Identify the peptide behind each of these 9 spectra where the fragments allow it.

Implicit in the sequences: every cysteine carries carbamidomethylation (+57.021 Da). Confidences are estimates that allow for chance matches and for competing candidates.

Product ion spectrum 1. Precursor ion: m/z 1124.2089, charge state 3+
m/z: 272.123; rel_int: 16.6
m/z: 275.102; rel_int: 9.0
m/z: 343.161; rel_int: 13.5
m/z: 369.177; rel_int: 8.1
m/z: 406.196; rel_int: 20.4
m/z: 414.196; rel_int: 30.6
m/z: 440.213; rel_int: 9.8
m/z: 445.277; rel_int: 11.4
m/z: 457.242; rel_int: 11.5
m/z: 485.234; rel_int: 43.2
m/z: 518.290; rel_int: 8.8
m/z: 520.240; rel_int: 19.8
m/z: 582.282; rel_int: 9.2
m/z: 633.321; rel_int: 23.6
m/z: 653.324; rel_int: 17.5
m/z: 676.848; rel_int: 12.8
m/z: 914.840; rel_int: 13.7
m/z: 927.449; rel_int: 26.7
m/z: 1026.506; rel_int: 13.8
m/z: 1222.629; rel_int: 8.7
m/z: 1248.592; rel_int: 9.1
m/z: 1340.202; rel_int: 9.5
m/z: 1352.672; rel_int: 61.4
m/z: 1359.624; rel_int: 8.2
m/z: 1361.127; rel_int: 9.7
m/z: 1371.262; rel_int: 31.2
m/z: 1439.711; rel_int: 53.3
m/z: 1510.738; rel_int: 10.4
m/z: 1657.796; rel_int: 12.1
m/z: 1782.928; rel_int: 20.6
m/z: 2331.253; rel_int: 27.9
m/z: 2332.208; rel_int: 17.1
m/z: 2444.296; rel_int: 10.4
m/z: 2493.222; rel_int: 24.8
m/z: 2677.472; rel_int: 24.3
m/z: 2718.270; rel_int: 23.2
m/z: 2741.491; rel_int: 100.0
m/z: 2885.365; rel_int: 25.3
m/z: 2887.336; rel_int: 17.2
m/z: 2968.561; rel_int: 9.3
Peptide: not identified

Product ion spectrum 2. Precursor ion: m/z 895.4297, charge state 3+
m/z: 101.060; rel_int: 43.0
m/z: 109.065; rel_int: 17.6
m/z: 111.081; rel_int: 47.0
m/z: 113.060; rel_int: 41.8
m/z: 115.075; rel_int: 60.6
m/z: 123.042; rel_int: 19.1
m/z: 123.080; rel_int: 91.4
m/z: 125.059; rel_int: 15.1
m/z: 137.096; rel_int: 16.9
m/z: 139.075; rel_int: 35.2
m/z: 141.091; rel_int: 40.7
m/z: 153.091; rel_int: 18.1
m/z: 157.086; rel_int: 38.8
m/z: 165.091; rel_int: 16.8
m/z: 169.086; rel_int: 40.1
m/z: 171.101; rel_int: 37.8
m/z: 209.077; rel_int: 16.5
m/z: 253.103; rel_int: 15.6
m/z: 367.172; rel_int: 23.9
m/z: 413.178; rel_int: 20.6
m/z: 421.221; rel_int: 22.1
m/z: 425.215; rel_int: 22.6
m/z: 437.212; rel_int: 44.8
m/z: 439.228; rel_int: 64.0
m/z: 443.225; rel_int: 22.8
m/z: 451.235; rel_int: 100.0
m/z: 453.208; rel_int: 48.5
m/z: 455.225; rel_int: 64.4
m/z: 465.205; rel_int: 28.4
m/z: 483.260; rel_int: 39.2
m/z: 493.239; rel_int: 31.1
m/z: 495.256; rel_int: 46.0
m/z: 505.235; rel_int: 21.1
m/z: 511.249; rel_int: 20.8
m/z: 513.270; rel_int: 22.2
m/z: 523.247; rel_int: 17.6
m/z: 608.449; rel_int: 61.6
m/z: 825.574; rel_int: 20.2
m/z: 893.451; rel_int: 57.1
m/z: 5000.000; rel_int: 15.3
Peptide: unknown

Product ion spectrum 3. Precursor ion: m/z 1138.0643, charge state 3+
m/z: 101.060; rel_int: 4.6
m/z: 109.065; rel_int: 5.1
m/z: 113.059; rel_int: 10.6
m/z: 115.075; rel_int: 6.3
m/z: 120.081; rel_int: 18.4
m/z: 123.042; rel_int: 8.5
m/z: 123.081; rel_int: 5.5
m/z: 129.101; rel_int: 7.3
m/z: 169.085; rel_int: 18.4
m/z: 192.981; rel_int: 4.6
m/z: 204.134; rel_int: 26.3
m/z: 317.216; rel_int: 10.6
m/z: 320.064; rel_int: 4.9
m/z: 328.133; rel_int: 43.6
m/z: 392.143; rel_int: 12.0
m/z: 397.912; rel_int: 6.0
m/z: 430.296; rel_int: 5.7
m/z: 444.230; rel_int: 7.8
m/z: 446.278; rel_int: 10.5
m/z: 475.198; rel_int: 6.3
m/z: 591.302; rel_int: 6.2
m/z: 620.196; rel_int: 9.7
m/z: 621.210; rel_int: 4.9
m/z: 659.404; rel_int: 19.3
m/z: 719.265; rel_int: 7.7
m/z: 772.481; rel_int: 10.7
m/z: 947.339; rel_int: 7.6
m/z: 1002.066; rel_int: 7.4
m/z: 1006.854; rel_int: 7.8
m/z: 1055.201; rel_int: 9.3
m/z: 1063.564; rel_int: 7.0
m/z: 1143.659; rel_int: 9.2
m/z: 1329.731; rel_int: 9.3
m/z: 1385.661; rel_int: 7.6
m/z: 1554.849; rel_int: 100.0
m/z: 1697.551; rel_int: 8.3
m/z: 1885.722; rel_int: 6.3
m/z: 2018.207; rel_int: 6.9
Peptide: no peptide assigned

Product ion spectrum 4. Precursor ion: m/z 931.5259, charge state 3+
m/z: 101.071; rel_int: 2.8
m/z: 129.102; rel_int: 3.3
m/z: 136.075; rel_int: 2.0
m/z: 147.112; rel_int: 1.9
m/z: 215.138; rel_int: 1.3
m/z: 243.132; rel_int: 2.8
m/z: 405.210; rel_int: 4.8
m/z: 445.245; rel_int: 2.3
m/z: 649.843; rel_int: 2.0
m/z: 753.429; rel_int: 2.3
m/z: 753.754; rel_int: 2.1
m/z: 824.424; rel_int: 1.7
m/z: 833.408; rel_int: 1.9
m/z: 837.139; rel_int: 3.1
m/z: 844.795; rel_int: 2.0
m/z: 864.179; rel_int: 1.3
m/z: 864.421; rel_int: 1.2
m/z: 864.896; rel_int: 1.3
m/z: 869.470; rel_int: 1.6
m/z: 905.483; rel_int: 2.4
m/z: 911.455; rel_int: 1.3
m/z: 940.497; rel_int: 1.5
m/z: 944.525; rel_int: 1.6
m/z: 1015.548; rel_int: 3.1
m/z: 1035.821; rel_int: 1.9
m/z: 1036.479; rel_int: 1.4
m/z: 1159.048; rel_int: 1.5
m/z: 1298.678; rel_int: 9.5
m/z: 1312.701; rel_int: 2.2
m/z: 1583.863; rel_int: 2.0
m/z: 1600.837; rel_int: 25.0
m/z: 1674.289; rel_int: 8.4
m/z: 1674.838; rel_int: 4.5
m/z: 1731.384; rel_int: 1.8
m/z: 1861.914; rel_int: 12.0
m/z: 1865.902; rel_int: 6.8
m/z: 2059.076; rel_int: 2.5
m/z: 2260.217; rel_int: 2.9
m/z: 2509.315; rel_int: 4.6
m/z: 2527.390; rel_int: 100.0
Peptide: unknown

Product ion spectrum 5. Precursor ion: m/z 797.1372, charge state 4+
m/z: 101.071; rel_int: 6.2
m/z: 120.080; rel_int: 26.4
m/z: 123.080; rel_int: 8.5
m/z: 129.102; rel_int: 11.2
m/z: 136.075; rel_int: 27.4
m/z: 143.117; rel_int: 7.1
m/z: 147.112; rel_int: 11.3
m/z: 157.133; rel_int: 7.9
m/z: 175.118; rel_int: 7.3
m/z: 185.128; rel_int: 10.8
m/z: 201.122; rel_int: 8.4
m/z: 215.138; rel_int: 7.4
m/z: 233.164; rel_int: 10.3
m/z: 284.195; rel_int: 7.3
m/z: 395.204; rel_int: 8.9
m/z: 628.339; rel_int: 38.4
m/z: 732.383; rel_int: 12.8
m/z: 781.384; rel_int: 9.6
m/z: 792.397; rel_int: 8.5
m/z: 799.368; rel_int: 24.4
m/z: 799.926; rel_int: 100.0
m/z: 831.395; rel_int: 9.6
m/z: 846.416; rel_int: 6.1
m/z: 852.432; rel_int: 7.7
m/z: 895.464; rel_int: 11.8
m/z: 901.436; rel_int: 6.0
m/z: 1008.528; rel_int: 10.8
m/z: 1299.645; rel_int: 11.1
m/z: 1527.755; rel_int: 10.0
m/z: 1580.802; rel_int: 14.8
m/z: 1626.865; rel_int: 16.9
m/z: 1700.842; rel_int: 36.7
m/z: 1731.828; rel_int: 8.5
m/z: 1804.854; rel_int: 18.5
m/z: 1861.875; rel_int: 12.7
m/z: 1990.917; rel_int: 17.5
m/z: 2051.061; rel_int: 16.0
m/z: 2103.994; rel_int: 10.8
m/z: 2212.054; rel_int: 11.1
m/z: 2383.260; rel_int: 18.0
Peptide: no reliable match

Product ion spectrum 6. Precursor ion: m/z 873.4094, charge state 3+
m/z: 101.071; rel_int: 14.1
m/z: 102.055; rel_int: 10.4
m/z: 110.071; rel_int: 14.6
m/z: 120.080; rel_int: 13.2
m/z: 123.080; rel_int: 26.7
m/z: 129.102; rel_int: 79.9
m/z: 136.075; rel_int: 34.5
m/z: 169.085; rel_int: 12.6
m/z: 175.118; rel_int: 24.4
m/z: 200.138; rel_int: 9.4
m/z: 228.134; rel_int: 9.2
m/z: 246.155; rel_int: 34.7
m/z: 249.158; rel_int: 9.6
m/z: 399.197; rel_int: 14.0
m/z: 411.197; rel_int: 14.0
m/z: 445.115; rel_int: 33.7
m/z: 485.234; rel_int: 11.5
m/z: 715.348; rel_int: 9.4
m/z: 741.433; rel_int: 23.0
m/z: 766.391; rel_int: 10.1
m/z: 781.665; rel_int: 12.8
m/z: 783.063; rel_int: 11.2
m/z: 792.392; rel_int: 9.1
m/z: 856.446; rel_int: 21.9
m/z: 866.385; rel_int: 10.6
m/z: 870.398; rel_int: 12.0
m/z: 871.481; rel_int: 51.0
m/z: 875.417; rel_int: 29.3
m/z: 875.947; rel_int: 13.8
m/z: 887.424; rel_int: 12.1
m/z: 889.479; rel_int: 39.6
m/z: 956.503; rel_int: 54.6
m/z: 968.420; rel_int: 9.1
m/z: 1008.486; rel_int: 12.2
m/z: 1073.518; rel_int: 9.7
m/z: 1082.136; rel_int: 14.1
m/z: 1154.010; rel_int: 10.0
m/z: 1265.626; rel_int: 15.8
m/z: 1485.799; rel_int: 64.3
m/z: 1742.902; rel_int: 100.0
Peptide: not identified

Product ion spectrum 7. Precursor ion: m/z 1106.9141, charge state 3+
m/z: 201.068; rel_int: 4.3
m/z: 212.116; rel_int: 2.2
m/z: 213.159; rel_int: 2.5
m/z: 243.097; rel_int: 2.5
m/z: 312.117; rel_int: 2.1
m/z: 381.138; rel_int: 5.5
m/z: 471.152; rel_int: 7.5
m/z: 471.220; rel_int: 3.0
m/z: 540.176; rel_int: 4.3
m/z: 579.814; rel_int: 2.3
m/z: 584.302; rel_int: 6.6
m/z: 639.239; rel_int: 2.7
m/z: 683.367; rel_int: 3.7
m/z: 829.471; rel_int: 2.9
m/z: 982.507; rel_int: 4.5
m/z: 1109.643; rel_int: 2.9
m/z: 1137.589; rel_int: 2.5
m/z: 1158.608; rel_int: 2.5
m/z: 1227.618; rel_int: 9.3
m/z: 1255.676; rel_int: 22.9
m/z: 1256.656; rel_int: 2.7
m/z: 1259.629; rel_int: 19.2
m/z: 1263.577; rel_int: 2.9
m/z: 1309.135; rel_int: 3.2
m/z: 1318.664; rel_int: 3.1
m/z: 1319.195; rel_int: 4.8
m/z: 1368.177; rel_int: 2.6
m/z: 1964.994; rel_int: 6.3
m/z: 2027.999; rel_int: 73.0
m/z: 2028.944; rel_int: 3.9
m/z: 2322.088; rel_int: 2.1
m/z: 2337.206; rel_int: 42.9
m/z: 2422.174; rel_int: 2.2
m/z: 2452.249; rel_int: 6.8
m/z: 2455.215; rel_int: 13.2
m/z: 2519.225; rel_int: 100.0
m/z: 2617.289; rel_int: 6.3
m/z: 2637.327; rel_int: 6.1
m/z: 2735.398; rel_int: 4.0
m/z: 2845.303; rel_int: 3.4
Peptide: LVNQEVLADPLVPPQLTIKDFYM[+15.9949]TDSISR, probability 0.60; anything else, probability 0.40
Peak identities: 2028.00 = y17; 2337.21 = y20; 2452.25 = y21; 584.30 = b5; 982.51 = b9; 2735.40 = y24; 683.37 = b6; 1318.66 = y23 2+; 471.22 = internal VNQE; 213.16 = b2

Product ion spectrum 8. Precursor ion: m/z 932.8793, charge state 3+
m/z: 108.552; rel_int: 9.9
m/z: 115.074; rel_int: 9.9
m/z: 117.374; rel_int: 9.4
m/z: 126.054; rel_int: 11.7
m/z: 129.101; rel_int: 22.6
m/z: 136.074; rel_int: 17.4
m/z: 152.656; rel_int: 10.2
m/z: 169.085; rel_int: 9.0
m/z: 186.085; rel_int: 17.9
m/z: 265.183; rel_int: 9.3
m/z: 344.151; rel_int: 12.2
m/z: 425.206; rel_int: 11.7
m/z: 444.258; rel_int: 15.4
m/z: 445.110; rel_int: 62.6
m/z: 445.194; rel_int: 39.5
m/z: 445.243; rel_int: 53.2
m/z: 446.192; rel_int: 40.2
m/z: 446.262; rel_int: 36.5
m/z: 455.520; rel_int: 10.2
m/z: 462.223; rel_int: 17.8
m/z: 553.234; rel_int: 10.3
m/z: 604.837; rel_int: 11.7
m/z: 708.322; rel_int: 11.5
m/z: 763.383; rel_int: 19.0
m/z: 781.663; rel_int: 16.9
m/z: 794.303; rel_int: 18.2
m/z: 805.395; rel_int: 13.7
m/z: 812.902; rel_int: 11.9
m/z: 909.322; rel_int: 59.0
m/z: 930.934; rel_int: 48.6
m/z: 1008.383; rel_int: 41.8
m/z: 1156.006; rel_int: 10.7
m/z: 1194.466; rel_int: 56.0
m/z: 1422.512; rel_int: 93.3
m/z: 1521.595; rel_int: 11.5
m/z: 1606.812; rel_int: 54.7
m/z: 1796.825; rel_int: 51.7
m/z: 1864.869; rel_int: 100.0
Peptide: not identified

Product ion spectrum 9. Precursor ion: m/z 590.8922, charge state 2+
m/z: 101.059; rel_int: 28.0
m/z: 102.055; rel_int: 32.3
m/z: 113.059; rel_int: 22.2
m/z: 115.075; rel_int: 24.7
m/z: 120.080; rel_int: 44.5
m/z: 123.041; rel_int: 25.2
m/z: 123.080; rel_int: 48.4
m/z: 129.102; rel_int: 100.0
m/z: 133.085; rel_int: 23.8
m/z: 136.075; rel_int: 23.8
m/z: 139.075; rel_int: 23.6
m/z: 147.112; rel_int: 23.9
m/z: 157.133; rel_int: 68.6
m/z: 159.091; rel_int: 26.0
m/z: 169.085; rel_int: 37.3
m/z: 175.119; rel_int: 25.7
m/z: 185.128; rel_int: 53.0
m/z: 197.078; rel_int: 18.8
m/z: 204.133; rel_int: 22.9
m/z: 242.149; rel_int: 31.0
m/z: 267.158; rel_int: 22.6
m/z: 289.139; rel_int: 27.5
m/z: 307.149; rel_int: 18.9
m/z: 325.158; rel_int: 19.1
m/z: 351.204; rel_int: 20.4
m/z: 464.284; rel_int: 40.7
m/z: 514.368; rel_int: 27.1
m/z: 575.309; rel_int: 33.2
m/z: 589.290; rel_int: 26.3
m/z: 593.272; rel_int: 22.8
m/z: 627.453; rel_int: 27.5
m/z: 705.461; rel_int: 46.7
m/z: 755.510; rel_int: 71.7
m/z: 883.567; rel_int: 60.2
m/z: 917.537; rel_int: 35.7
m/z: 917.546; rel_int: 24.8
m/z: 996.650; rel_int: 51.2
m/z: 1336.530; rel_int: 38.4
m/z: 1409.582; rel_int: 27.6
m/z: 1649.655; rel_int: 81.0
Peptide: AILQQILLLR, probability 0.98
Peak identities: 755.51 = y6; 157.13 = a2; 883.57 = y7; 185.13 = b2; 996.65 = y8; 627.45 = y5; 514.37 = y4; 175.12 = y1

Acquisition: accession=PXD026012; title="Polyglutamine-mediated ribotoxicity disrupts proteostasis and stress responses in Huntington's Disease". Species listed for the study: Homo sapiens and Mus musculus. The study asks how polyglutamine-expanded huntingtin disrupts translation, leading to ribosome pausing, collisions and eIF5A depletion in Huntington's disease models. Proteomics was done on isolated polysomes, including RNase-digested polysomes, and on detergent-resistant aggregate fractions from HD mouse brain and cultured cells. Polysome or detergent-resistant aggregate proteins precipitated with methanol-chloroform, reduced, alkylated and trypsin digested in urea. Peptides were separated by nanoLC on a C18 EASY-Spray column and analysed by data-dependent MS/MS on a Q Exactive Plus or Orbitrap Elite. For digestion, trypsin was used. The software merged each recognised isotope cluster into one peak at charge 1.